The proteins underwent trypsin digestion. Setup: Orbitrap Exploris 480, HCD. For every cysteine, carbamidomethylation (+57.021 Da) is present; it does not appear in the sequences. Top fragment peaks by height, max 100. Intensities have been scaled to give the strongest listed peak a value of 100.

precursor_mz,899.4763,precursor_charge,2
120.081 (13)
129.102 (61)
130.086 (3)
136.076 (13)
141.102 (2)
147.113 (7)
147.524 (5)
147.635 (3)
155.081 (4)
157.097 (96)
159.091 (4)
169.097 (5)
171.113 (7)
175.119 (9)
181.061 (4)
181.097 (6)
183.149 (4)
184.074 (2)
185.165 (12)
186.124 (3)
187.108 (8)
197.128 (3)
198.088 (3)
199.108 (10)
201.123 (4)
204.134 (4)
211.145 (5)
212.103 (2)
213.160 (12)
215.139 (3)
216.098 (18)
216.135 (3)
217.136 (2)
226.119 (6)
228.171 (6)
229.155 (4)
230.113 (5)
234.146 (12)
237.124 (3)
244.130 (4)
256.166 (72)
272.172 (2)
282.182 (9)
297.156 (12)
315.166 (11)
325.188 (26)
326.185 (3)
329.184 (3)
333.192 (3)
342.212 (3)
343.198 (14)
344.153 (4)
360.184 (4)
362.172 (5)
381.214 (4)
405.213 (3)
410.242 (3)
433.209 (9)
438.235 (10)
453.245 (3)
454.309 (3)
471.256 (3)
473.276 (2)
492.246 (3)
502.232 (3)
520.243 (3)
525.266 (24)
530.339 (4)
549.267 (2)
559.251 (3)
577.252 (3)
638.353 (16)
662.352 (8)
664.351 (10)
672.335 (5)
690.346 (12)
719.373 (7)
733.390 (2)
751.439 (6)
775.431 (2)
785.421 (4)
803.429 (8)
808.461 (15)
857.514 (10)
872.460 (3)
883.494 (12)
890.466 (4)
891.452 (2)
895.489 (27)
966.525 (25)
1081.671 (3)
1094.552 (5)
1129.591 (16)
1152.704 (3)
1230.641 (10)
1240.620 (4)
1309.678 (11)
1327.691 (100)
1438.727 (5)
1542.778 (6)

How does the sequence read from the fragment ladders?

Given a precursor m/z of 899.4763 and a charge of 2+, the neutral mass equals 1796.938 Da.

Reading from the C-terminal end, the y series starts at water plus a proton (19.018):
y1 147.113: +128.095 = K
y2 234.146: +87.033 = S
y3 381.214: +147.068 = F
y4 438.235: +57.021 = G
y5 525.266: +87.031 = S
y6 638.353: +113.087 = L/I
y7 751.439: +113.086 = L/I
y8 808.461: +57.022 = G
y9 895.489: +87.028 = S
y10 966.525: +71.036 = A
y11 1129.591: +163.066 = Y
y12 1230.641: +101.050 = T
y13 1327.691: +97.050 = P
y15 1542.778: +215.087 = possibly N + T, or Q + S
Step from the last y ion to MH+: 255.17 = possibly R + V

b ladder, starting at 1.007 for a proton, read from the N-terminus:
b 157.097: +156.090 = possibly R, or G + V
b 256.166: +99.069 = V
b 343.198: +87.032 = S
b 471.256: +128.058 = Q

Sequence with mass gaps: [156.090 Da]VSQPTYASGLLSGFSK. Any L could be I.

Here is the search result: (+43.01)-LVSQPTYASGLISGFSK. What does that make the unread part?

(+43.01)-L weighs 156.090, for the gap of 156.090.
Its calculated mass is 1796.931 Da, and the precursor gives 1796.938.

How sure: probable, 90%
Peak annotations:
1327.691: y13
157.097: b1
256.166: b2
129.102: a1
895.489: y9
325.188: b3-H2O
966.525: y10
525.266: y5
216.098: int SQ
638.353: y6
1129.591: y11
808.461: y8
343.198: b3
120.081: immonium F
136.076: immonium Y
297.156: int VSQ-H2O
234.146: y2
315.166: int VSQ
1309.678: y13-H2O
199.108: int PT
664.351: y13++
438.235: y4
1230.641: y12
433.209: int PTYA
187.108: int VS
719.373: y14-H2O++
147.113: y1
171.113: int GL
751.439: y7
228.171: a2
226.119: int QP
1542.778: y15
181.097: int PT-H2O
169.097: int VS-H2O
362.172: int PTY
1438.727: y14-NH3
890.466: precursor-H2O++
201.123: int IS
381.214: y3
130.086: y1-NH3
198.088: int SQ-H2O
520.243: int PTYAS
453.245: b4-H2O
329.184: int ASGL
216.135: y2-H2O
405.213: int ISGF
471.256: b4